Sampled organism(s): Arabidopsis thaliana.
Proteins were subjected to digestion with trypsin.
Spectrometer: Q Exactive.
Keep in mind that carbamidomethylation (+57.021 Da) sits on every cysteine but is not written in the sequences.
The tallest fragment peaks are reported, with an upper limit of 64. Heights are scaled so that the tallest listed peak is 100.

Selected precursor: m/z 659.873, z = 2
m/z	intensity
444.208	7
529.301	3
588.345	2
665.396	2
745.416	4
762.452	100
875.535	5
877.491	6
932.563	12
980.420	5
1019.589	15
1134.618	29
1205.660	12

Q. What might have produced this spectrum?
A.
1. LADSGIPYTIIR (99%)

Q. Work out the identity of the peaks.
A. y5 = 665.396; y6 = 762.452; y7 = 875.535; y8 = 932.563; y9 = 1019.589; y10 = 1134.618; y11 = 1205.660; b5 = 444.208; y6-NH3 = 745.416

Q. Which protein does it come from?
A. Uncharacterized protein At2g37660, chloroplastic (At2g37660, O80934), residues 234 to 245 (not unique: other genes encoding it, 3).